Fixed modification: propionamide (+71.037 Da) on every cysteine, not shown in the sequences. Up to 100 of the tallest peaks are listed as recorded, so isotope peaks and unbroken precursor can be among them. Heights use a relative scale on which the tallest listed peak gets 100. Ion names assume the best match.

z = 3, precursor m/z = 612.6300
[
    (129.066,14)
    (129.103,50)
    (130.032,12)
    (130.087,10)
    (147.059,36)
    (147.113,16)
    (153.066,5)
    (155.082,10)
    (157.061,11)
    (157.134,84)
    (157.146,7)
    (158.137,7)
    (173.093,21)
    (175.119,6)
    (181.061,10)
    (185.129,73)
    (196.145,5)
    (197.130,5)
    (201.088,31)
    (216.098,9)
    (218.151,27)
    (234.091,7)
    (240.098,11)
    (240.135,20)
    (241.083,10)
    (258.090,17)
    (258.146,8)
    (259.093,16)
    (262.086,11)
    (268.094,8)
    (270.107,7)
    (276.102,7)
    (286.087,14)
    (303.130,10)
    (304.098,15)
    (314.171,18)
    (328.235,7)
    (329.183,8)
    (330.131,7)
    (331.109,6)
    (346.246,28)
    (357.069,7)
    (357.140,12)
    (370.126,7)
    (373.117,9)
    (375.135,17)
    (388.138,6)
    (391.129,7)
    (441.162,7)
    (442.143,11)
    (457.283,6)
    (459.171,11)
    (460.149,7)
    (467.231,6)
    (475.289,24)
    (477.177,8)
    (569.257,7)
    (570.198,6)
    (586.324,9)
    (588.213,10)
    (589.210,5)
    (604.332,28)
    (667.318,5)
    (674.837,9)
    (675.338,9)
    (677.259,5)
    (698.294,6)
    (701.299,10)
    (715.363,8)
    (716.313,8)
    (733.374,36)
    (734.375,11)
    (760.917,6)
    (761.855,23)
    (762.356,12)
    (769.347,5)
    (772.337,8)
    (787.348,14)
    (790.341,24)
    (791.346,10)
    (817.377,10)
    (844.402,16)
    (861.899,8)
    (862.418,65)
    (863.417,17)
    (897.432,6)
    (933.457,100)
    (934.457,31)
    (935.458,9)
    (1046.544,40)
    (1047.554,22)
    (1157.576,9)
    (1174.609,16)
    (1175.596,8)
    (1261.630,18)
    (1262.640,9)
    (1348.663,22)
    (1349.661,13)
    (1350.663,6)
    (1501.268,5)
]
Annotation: y(1) = 147.113, y(2) = 218.151, y(3) = 346.246, y(4) = 475.289, y(5) = 604.332, y(6) = 733.374, y(7) = 862.418, y(8) = 933.457, y(8)(2+) = 467.231, y(9) = 1046.544, y(10) = 1174.609, y(11) = 1261.630, y(12) = 1348.663, y(12)(2+) = 674.837, y(13)(2+) = 761.855, y(15)(2+) = 861.899, b(2) = 185.129, b(3) = 314.171, b(7) = 790.341, y(1)-H2O = 129.103, y(1)-NH3 = 130.087, y(3)-H2O = 328.235, y(4)-H2O = 457.283, y(5)-H2O = 586.324, y(6)-H2O = 715.363, y(7)-H2O = 844.402, y(10)-NH3 = 1157.576, y(14)-H2O(2+) = 817.377, b(7)-H2O = 772.337, a(2) = 157.134, int. AE-CO = 173.093, int. AE = 201.088, int. SQ = 216.098, int. CS-CO = 234.091, int. EK-H2O = 240.135, int. EE-H2O = 241.083, int. EK = 258.146, int. EE = 259.093, int. CS = 262.086, int. EC-CO = 276.102, int. EC-H2O = 286.087, int. SSQ = 303.130, int. EC = 304.098, int. SQL = 329.183, int. AEE = 330.131, int. EEE-H2O = 370.126, int. ECS-H2O = 373.117, int. AEC = 375.135, int. EEE = 388.138, int. ECS = 391.129, int. AEEE = 459.171, int. CSSQ = 477.177, a(2) 13C = 158.137, y(12)(2+) 13C = 675.338, y(6) 13C = 734.375, y(13)(2+) 13C = 762.356, b(7) 13C = 791.346, y(7) 13C = 863.417, y(8) 13C = 934.457, y(8) 13C2 = 935.458, y(9) 13C = 1047.554, y(11) 13C = 1262.640, y(12) 13C = 1349.661, y(12) 13C2 = 1350.663
Top hit: IAECSSQLAEEEEKAK [99%]
Chemical formula: C75H126N20O31S | Monoisotopic mass: 1834.8619 Da | Error: +3.4 ppm | Cleavages seen: 15 of 15 | Protein match: Myosin-10 (MYH10, P35580) | Location: 1008-1023

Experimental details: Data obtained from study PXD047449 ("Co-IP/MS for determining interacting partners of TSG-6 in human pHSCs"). The origin of the sample is Homo sapiens. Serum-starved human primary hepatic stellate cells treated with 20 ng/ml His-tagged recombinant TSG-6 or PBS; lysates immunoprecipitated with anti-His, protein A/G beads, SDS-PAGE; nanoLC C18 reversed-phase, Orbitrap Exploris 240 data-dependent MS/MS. Sample conditions: material: primary hepatic stellate cells; treatment: vehicle (PBS); time: 1 h; extract: anti-His tag co-immunoprecipitation. The peptides result from digestion with trypsin. Peptides were fragmented with HCD.